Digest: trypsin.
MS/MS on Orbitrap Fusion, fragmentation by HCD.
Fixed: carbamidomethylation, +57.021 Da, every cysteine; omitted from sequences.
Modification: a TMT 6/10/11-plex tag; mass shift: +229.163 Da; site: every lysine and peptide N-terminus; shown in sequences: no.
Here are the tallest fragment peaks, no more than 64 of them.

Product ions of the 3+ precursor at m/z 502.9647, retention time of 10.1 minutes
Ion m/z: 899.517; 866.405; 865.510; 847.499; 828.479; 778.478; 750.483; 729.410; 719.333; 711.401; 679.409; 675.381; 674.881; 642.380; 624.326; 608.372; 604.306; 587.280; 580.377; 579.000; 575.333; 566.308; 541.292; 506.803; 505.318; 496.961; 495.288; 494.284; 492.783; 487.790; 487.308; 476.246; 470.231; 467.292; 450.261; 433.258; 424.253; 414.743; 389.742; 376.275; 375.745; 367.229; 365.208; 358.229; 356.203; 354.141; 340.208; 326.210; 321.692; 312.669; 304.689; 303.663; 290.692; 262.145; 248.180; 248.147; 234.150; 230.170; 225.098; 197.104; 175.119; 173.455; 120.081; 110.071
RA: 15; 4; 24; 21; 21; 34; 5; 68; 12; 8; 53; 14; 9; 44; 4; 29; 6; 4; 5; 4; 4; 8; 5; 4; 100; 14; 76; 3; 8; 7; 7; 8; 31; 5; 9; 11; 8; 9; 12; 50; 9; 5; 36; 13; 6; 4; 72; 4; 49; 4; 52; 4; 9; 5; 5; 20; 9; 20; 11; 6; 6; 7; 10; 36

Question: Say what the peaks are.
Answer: y1 (376.275), y2 (505.318), y3 (642.380), y3(2+) (321.692), y4 (729.410), y4(2+) (365.208), y5 (828.479), y5(2+) (414.743), y6 (899.517), y6(2+) (450.261), y7(2+) (506.803), y8(2+) (575.333), b1 (358.229), b2 (495.288), b2(2+) (248.147), b3 (608.372), b3(2+) (304.689), b4 (679.409), b4(2+) (340.208), b5 (778.478), b5(2+) (389.742), b6 (865.510), b6(2+) (433.258), b8(2+) (566.308), y2-H2O (487.308), y4-H2O (711.401), y4-H2O(2+) (356.203), b6-H2O (847.499), b6-H2O(2+) (424.253), b7-H2O(2+) (492.783), a2 (467.292), a3 (580.377), a5 (750.483), parent-H2O(3+) (496.961), int SH-CO (197.104), int SH (225.098), int SHE (354.141), imm. H (110.071), whole tag (230.170)

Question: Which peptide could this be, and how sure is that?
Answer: QHLAVSHEK
P(correct): 99%
Next best: nothing close

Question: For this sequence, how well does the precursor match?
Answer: Taking 502.9646 as the calculated m/z, the error equals +0.2 ppm.

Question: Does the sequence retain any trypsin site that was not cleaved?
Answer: No site was missed.

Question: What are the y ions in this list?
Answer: y1, y2, y3, y4, y5, y6, y7 and y8.